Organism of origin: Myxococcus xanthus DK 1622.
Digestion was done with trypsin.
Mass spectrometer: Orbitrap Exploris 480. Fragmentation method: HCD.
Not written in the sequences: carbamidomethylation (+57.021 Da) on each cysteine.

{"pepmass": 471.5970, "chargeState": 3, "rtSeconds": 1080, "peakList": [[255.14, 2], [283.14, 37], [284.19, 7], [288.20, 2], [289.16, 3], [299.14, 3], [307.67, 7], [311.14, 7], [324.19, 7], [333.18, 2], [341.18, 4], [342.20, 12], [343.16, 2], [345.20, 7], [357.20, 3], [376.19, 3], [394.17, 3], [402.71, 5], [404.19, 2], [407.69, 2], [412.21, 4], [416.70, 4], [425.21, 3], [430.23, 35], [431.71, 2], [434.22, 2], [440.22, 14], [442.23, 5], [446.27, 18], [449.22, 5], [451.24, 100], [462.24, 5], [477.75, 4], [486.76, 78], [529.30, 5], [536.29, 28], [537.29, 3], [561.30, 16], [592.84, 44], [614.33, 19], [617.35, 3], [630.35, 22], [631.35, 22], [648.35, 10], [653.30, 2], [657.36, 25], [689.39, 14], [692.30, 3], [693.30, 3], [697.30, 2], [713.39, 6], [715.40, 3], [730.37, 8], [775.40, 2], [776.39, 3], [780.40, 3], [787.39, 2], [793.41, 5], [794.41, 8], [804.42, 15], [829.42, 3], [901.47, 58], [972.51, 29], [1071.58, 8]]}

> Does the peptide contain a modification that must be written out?
No, there is none to report.

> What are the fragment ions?
y8++ = 451.24, y9++ = 486.76, y8 = 901.47, y11++ = 592.84, y9 = 972.51, y10++ = 536.29, y12++ = 657.36, y4 = 446.27, y5 = 561.30, y7 = 804.42, y6 = 689.39, b3 = 342.20, y12-H2O++ = 648.35, y10 = 1071.58, b3-H2O = 324.19, y6++ = 345.20, internal IVA = 284.19, y7++ = 402.71, y8-H2O++ = 442.23, internal PDK = 341.18, y9-H2O++ = 477.75, y2 = 288.20

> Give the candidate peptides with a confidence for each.
VEIVAPDKDGTLR 99%

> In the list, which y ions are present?
y2, y4, y5, y6, y7, y8, y9, y10, y11 and y12.

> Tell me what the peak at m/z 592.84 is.
The m/z 592.84 peak is y11++, meaning the last 11 residues (IVAPDKDGTLR), charge 2+.

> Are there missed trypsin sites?
1, namely after K8.

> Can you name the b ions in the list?
b3.